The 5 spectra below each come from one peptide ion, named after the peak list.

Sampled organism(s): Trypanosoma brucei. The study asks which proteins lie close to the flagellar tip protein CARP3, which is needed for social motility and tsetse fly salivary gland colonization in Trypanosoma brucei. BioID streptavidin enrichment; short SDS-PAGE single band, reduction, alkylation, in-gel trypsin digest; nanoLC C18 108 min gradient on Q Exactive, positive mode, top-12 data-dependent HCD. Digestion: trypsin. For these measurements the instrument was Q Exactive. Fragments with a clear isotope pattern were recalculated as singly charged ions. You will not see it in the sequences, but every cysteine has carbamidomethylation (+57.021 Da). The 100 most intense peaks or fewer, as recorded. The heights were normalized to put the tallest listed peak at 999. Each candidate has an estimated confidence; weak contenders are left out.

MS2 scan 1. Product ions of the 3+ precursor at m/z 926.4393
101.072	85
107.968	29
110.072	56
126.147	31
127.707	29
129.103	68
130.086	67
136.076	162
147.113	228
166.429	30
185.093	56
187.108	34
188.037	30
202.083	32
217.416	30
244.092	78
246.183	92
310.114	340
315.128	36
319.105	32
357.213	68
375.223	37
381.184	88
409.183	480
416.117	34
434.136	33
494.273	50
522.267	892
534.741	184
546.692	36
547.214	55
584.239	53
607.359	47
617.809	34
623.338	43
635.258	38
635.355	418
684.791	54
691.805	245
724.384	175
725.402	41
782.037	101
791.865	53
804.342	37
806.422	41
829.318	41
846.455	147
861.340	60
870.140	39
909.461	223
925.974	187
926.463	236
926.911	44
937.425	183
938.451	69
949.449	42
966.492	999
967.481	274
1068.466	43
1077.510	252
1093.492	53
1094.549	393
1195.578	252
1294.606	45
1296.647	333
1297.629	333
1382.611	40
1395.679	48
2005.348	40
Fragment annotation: 147.113 is y1; 246.183 is y2; 375.223 is y3; 623.338 is y5; 724.384 is y6; 909.461 is y8; 966.492 is y9; 1094.549 is y10; 1195.578 is y11; 1296.647 is y12; 310.114 is b3; 409.183 is b4; 522.267 is b5; 635.355 is b6; 806.422 is b9; 1068.466 is b11; 534.741 is b11(2+); 1382.611 is b14; 691.805 is b14(2+); 791.865 is b16(2+); 129.103 is y1-18; 130.086 is y1-17; 357.213 is y3-18; 949.449 is y9-17; 1077.510 is y10-17; 1294.606 is y25-17(2+); 494.273 is a5; 607.359 is a6; 244.092 is internal-QD; 315.128 is internal-DAQ; 319.105 is internal-GGGM[+15.9949]; 101.072 is immonium Q; 110.072 is immonium H
ID: GDHVIIGGGM[+15.9949]DAQDVTTQGGQTTFEVK
P(correct): 99%
Error: -0.5 ppm | Organism: Trypanosoma brucei

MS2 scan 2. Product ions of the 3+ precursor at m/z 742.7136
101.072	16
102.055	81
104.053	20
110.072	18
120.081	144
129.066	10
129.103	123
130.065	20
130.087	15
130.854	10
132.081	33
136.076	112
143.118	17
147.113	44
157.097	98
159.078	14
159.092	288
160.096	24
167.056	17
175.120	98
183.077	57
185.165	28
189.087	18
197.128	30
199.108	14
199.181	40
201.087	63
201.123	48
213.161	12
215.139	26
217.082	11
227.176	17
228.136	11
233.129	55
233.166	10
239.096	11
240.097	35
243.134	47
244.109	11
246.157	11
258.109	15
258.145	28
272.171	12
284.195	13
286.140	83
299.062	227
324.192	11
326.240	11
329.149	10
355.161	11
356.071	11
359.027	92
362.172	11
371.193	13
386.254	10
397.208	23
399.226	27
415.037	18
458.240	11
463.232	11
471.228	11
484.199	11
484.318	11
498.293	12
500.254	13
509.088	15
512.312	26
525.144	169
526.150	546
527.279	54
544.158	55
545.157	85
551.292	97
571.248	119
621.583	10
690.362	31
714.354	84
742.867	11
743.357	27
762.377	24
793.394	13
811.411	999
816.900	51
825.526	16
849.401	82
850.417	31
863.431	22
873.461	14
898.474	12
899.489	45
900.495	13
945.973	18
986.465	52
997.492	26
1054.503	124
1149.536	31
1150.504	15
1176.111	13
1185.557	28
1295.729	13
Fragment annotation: 175.120 is y1; 246.157 is y2; 551.292 is y5; 714.354 is y6; 811.411 is y7; 997.492 is y8; 1054.503 is y9; 1185.557 is y10; 157.097 is b2; 286.140 is b3; 399.226 is b4; 512.312 is b5; 793.394 is y7-18; 397.208 is y7-18(2+); 849.401 is y15-17(2+); 129.103 is a2; 258.145 is a3; 484.318 is a5; 159.078 is internal-TG; 185.165 is internal-LV-28; 189.087 is internal-TS; 197.128 is internal-LT-18; 199.181 is internal-LL-28; 213.161 is internal-LV; 215.139 is internal-LT; 217.082 is internal-SE; 227.176 is internal-LL; 243.134 is internal-EL; 244.109 is internal-GW; 362.172 is internal-PYT; 102.055 is immonium E; 104.053 is immonium M; 120.081 is immonium F; 136.076 is immonium Y; 159.092 is immonium W; 160.096 is immonium W M+1
ID: GVELLVLTSEMGWPYTGFAR
P(correct): 99%
Error: -0.0 ppm

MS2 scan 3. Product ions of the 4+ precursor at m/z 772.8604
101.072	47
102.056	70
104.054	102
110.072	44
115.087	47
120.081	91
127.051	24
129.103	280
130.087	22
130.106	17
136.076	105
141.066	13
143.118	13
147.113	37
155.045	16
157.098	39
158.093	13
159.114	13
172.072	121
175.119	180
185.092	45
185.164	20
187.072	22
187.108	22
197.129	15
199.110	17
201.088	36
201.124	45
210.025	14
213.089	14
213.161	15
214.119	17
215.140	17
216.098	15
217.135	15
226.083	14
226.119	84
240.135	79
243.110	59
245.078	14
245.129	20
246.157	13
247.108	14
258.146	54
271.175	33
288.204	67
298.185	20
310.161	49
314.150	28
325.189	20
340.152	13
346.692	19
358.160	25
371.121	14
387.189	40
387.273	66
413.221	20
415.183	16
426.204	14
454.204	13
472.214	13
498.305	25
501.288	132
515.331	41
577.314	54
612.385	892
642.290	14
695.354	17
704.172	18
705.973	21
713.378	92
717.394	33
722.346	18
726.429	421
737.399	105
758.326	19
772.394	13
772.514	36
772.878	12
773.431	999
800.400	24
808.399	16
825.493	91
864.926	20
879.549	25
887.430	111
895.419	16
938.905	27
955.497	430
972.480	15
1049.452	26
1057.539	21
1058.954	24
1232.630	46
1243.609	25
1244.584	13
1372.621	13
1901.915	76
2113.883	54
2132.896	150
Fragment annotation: 175.119 is y1; 288.204 is y2; 387.273 is y3; 515.331 is y4; 612.385 is y5; 726.429 is y6; 825.493 is y7; 258.146 is b2; 387.189 is b3; 2132.896 is b18; 158.093 is y1-17; 271.175 is y2-17; 498.305 is y4-17; 298.185 is y5-17(2+); 240.135 is b2-18; 185.092 is b3-18(2+); 102.056 is a1; 185.164 is internal-VL-28; 187.072 is internal-EG; 213.161 is internal-VL; 214.119 is internal-NV; 226.119 is internal-PQ; 325.189 is internal-PQV; 101.072 is immonium Q; 104.054 is immonium M; 110.072 is immonium H; 136.076 is immonium Y
ID: EKEEEENVYKDHDVEGSDMVNPQVLR
P(correct): 90%
Error: +1.1 ppm | Organism: Trypanosoma brucei

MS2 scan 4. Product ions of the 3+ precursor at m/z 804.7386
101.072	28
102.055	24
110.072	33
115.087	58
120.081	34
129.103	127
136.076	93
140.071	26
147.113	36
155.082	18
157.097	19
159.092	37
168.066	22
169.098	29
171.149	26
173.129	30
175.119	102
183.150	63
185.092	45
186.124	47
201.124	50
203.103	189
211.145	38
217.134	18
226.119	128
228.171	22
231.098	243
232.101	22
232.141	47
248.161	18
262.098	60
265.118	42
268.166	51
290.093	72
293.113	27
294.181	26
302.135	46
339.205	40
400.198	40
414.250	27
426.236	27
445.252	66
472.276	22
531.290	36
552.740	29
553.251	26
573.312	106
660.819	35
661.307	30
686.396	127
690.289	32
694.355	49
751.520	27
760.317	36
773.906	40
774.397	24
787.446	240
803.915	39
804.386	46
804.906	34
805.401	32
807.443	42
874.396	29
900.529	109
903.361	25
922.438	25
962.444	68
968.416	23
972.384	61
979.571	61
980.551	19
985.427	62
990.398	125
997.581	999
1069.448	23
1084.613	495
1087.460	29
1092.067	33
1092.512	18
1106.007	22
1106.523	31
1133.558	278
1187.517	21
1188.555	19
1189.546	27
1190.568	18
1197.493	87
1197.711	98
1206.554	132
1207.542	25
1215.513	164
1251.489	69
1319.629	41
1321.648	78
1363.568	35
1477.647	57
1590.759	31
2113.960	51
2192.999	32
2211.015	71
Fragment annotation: 175.119 is y1; 232.141 is y2; 445.252 is y4; 573.312 is y5; 686.396 is y6; 787.446 is y7; 900.529 is y8; 997.581 is y9; 1084.613 is y10; 231.098 is b2; 302.135 is b3; 990.398 is b9; 1087.460 is b10; 1215.513 is b11; 979.571 is y9-18; 980.551 is y9-17; 972.384 is b9-18; 1069.448 is b10-18; 1197.493 is b11-18; 203.103 is a2; 1187.517 is a11; 129.103 is internal-VG-28; 157.097 is internal-VG; 173.129 is internal-IS-28; 183.150 is internal-PL-28; 185.092 is internal-SP; 201.124 is internal-IS; 211.145 is internal-PL; 226.119 is internal-PQ; 339.205 is internal-PQI; 426.236 is internal-SPQI; 101.072 is immonium Q; 102.055 is immonium E; 232.101 is b2 M+1
ID: TEADDKENSPQISPLTLQNVGR
P(correct): 99%
Error: +0.5 ppm | Organism: Trypanosoma brucei

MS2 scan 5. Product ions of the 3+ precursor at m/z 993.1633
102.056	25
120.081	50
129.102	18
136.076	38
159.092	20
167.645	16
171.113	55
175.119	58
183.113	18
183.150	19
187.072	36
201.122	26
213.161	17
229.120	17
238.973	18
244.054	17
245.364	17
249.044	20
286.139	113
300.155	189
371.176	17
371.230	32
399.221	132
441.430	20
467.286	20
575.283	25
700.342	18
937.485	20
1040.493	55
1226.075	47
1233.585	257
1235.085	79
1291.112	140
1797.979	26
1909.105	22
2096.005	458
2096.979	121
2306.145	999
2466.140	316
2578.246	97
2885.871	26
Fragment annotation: 175.119 is y1; 575.283 is y4; 2096.005 is y18; 2306.145 is y20; 2466.140 is y21; 1233.585 is y21(2+); 171.113 is b2; 300.155 is b3; 399.221 is b4; 371.230 is a4; 187.072 is internal-GE; 213.161 is internal-VI; 286.139 is internal-GEV; 371.176 is internal-ICP; 102.056 is immonium E; 120.081 is immonium F; 136.076 is immonium Y
ID: IGEVICPIPTNYTFGNGELVLDDERR
P(correct): 90%
Error: +1.0 ppm | Organism: Trypanosoma brucei